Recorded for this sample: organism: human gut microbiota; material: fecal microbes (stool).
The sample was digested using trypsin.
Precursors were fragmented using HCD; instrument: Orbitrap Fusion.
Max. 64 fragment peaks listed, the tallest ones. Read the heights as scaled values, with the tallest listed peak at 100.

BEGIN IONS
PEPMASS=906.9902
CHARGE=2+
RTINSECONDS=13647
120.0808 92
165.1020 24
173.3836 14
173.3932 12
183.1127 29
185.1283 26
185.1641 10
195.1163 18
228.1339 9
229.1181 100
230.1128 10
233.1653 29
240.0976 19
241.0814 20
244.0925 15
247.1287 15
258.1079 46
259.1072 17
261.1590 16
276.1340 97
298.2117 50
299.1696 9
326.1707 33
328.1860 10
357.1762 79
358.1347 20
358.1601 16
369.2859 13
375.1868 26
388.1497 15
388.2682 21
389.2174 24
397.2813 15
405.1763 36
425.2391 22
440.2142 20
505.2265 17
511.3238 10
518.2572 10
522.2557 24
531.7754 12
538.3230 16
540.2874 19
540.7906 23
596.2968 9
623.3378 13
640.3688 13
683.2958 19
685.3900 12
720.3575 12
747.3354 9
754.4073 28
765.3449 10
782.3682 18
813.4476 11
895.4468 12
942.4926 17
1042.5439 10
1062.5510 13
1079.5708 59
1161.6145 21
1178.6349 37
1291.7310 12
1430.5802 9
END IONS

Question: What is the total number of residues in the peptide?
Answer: It contains 16 residues.

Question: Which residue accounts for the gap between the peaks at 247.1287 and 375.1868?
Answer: Peak-to-peak difference 128.0581; matches glutamine (Q), residue mass 128.0586.

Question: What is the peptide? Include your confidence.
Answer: LALVNENPLDVLFQEV
Confidence in the match: very strong, 99%

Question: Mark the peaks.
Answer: 120.0808 imm(F) | 185.1283 b2 | 229.1181 y2-18 | 230.1128 internal QE-28 | 233.1653 internal LF-28 | 240.0976 internal QE-18 | 244.0925 internal NE | 247.1287 y2 | 258.1079 internal QE | 261.1590 internal LF | 276.1340 internal FQ | 298.2117 b3 | 326.1707 internal PLD | 328.1860 internal LDV | 357.1762 y3-18 | 358.1347 internal NEN | 358.1601 y3-17 | 369.2859 a4 | 375.1868 y3 | 389.2174 internal LFQ | 397.2813 b4 | 405.1763 internal FQE | 425.2391 internal PLDV | 440.2142 internal NPLD | 505.2265 y4-17 | 511.3238 b5 | 518.2572 internal LFQE | 522.2557 y4 | 538.3230 internal PLDVL | 623.3378 b6-17 | 640.3688 b6 | 685.3900 internal PLDVLF | 754.4073 b7 | 1042.5439 y9-17 | 1062.5510 b10-17 | 1079.5708 b10 | 1161.6145 b11-17 | 1178.6349 b11 | 1291.7310 b12

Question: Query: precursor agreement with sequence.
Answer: Against the calculated m/z of 906.9907, the error is -0.6 ppm.

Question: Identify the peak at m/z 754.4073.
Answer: m/z 754.4073 is identified as b7, representing the first 7 residues (LALVNEN), charge 1+.

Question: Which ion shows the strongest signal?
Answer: Peak at m/z 229.1181, assigned y2-18: the last 2 residues (EV), charge 1+ after loss of water.